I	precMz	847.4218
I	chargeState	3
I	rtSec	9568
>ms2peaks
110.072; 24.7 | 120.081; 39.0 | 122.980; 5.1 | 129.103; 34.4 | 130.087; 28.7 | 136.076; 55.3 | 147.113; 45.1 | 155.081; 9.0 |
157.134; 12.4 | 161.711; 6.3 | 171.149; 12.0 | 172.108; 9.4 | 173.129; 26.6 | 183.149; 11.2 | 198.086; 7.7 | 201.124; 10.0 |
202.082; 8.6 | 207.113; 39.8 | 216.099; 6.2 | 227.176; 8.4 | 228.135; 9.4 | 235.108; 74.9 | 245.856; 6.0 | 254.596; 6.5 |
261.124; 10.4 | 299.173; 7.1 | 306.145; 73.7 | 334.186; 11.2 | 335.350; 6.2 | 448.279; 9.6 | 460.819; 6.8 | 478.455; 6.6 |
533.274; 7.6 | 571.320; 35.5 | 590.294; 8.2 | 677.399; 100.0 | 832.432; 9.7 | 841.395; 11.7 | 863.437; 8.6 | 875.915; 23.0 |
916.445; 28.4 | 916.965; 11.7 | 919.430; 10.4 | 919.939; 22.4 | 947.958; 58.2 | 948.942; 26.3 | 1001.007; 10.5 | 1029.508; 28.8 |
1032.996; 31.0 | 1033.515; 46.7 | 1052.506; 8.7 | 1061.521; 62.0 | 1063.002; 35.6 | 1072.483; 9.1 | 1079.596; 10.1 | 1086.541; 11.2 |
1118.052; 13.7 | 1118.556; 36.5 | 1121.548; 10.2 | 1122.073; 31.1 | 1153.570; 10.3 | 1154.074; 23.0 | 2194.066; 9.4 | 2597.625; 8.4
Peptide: AYALGGLGSGIC[Carbamidomethyl]PNRETLM[Oxidation]DLSTK, 90%
Chemical formula: C107H178N30O37S2
Calculated mass: 2539.2411 Da
Precursor error: +1.0 ppm
Bonds covered: 10 of 23
Precursor neutral mass: 2539.244 Da
Order not fixed by the main ion series: A1-Y2, G10-D20, L21-T23
Explained peaks:
ion	m/z
b2	235.108
b3	306.145
y20++	1061.521
y17++	947.958
imm. Y	136.076
y1	147.113
a2	207.113
y1-H2O	129.103
y19++	1032.996
y1-NH3	130.087
y15++	875.915
y22++ 13C	1154.074
y16++ 13C	919.939
y21++	1118.052
y19-CH4SO++	1001.007
y16++	919.430
y22++	1153.570
y4	448.279
int. LGG	228.135
y20-H2O++	1052.506
int. GSG	202.082
b6	533.274
int. ALGG	299.173

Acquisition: Sample origin: Homo sapiens. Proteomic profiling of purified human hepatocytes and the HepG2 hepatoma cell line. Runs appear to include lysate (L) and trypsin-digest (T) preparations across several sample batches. Conditions of this sample: method: Q Exactive, LC-MS/MS. The fragmentation method was HCD.